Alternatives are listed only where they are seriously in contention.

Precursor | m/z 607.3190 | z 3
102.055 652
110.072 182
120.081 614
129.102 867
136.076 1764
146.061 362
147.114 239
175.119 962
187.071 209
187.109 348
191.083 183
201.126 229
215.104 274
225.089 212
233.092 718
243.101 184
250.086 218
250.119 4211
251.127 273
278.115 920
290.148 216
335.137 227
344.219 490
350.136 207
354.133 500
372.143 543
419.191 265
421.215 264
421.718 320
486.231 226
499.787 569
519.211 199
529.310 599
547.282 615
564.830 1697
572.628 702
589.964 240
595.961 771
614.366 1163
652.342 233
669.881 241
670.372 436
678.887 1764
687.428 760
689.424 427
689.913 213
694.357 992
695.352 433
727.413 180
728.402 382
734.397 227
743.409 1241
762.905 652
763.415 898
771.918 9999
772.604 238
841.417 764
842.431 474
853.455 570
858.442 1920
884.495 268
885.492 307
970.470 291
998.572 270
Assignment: NYGEEVAAAIDKEVRR
P(correct): 99%
Other contenders: none close
Formula: C77H126N24O27; Calculated mass: 1818.9224 Da; Precursor error: +7.0 ppm; Share of listed intensity explained: 63%; Bonds covered: 9 of 15; Measured neutral mass: 1818.935 Da; Residues the ladder does not order: A8-D11, K12-R15
Annotated peaks:
ion	m/z
y1+	175.119
y5+	687.428
y5++	344.219
y9++	529.310
y10++	564.830
y11++	614.366
y12++	678.887
y13++	743.409
y14++	771.918
y15++	853.455
b2+	278.115
b3+	335.137
y12-H2O++	669.881
y12-NH3++	670.372
y13-H2O++	734.397
y14-H2O++	762.905
y14-NH3++	763.415
a2+	250.119
int(GE)	187.071
int(YGE)	350.136
immonium E	102.055
immonium Y	136.076

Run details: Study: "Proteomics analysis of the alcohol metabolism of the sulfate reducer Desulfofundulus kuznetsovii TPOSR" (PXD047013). The sample was taken from Desulfofundulus sp. TPOSR. Proteolysis: trypsin. Which instrument and fragmentation? Orbitrap Exploris 480 and HCD.